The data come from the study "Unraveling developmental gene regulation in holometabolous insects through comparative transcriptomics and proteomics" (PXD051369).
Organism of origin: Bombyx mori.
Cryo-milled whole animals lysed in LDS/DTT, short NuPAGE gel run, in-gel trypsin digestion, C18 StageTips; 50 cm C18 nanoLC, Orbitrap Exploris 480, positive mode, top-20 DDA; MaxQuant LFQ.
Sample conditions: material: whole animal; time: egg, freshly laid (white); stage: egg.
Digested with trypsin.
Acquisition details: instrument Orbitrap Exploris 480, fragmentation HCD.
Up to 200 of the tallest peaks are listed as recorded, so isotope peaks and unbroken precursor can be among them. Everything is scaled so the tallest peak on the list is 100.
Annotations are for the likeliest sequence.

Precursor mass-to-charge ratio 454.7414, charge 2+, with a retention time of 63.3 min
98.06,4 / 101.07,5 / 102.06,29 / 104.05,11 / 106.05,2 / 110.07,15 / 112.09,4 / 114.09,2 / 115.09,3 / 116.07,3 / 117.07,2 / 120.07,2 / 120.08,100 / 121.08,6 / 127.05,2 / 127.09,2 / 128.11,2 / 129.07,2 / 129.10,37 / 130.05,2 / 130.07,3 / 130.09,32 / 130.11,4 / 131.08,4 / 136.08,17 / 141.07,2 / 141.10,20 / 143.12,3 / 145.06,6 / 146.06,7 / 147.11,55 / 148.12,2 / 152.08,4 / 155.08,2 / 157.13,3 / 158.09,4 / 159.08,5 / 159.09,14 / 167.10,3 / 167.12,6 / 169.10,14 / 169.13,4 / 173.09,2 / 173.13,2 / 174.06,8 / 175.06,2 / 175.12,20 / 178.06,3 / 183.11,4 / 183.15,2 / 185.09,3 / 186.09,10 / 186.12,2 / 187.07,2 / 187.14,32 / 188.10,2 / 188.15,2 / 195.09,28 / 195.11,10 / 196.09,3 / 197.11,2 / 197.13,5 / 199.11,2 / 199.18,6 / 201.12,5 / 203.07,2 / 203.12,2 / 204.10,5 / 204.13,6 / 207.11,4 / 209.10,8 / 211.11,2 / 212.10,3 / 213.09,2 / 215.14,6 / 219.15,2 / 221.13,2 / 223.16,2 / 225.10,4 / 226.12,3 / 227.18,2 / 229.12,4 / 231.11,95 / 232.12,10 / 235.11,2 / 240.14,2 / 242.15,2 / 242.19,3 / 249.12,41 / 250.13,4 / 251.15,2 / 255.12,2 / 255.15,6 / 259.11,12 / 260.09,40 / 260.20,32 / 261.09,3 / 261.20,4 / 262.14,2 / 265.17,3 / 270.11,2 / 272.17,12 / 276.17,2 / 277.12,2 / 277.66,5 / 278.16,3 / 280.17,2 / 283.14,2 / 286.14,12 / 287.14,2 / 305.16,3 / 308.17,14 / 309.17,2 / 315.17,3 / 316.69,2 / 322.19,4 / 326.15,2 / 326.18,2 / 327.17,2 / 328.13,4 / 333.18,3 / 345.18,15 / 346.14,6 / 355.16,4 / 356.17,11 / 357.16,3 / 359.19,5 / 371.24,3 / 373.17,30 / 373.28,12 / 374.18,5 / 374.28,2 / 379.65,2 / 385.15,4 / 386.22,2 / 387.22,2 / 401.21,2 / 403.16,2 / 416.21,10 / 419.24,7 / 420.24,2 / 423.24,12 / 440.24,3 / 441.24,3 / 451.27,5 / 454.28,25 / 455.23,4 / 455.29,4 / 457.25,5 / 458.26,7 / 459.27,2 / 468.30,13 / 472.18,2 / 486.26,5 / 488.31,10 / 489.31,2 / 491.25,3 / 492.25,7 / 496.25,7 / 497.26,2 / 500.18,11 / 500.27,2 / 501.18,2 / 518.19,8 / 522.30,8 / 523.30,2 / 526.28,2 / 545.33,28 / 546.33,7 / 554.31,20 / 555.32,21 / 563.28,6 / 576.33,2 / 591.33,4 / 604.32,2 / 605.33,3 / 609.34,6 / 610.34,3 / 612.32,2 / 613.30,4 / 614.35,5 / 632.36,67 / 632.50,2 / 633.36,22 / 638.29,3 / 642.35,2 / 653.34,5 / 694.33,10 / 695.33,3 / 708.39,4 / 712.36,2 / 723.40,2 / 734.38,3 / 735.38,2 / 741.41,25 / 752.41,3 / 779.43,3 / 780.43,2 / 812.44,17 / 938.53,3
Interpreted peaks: [(102.06, "a1"), (120.08, "imm(F)"), (121.08, "imm(F) 13C"), (129.10, "y1-H2O"), (130.09, "y1-NH3"), (147.11, "y1"), (148.12, "y1 13C"), (242.19, "y2-H2O"), (249.12, "a2"), (250.13, "a2 13C"), (259.11, "b2-H2O"), (260.09, "internal SGD"), (260.20, "y2"), (261.09, "internal SGD 13C"), (261.20, "y2 13C"), (277.12, "b2"), (286.14, "internal GDL"), (287.14, "internal GDL 13C"), (308.17, "y6-NH3^2"), (316.69, "y6^2"), (346.14, "b3-H2O"), (373.17, "internal SGDL"), (373.28, "y3"), (374.18, "internal SGDL 13C"), (374.28, "y3 13C"), (403.16, "b4-H2O"), (488.31, "y4"), (489.31, "y4 13C"), (518.19, "b5-H2O"), (545.33, "y5"), (546.33, "y5 13C"), (614.35, "y6-H2O"), (632.36, "y6"), (633.36, "y6 13C"), (779.43, "y7"), (780.43, "y7 13C")]
Best candidate: EFSGDLIK (very high, 99%)
Elemental formula: C41H65N9O14
Calculated monoisotopic mass: 907.4651 Da
Precursor error: +3.5 ppm
Share of listed intensity explained: 41%
Backbone bonds with an ion: 7 of 7
Residues whose order the peaks leave open: none